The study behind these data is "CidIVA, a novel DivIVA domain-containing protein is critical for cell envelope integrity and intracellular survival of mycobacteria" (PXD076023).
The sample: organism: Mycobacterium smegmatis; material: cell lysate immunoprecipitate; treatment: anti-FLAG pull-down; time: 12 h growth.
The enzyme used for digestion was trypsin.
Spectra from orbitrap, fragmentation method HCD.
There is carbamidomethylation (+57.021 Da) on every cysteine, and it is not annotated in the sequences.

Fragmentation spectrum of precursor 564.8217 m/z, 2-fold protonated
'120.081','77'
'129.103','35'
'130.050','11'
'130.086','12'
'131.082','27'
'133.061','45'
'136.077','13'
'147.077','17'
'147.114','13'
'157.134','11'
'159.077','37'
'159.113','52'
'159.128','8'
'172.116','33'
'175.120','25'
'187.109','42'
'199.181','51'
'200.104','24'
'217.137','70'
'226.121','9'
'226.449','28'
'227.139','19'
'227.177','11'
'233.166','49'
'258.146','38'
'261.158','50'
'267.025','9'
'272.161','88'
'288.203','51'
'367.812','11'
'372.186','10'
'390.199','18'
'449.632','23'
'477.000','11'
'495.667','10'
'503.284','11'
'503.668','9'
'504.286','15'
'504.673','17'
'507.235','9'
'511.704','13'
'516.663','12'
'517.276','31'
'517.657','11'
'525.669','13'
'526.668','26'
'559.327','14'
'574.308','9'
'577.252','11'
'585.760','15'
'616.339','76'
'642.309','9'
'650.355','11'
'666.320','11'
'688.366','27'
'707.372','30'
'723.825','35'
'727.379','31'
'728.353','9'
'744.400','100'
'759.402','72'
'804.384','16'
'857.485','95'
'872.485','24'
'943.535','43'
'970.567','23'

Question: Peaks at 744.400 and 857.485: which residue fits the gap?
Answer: A residue mass of 113.084, that of leucine or isoleucine (L/I), matches the observed gap of 113.085.

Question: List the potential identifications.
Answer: SALLQVNDLR (confidence 99%)

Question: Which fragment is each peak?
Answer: 175.12 y(1), 288.20 y(2), 517.28 y(4), 616.34 y(5), 744.40 y(6), 857.49 y(7), 970.57 y(8), 159.08 b(2), 272.16 b(3), 727.38 y(6)-NH3, 131.08 a(2)

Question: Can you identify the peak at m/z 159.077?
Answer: m/z 159.077 is due to b(2), that is, the first 2 residues (SA), charge 1+.

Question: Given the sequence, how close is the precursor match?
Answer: The calculated m/z is 564.8222, so the error is -0.9 ppm.